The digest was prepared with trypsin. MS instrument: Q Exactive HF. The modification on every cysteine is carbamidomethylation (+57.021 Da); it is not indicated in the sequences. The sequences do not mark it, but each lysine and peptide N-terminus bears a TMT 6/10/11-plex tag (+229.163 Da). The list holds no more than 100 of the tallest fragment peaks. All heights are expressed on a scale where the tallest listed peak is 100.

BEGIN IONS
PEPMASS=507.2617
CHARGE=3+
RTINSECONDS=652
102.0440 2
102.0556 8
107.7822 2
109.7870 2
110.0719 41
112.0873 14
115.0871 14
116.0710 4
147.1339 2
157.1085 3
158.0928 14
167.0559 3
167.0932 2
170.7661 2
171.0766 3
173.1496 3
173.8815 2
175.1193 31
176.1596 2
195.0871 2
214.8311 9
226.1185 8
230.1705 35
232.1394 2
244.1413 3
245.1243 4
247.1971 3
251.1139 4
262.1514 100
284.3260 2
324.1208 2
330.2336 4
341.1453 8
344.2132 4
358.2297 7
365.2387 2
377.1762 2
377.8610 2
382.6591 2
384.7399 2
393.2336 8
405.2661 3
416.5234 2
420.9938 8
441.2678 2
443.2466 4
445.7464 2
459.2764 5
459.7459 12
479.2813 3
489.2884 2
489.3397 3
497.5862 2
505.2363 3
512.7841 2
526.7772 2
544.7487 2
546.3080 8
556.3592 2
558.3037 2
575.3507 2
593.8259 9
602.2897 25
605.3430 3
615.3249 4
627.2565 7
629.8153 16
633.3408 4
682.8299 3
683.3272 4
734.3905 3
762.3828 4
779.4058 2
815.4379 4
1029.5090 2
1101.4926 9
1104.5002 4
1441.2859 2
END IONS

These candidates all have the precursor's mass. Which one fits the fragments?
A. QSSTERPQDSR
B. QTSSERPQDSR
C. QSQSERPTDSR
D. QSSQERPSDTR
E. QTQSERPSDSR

Candidate B. Matched b and y ions: 10 for A, 12 for B, 5 for C, 2 for D and 6 for E.

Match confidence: high
Fragment matches:
y2	262.1514
tag ion	230.1705
y1	175.1193
y5	602.2897
b9(2+)	629.8153
y1-17	158.0928
imm R-17	112.0873
b6(2+)	459.7459
imm E	102.0556
b3	546.3080
int. PQ	226.1185
int. PQD	341.1453
b1	358.2297
b2	459.2764
y2-17	245.1243
b4	633.3408
b5	762.3828
a1	330.2336
b4-18	615.3249
y2-18	244.1413
y4	505.2363
a4	605.3430
y1-18	157.1085
a5	734.3905
y3	377.1762
b2-18	441.2678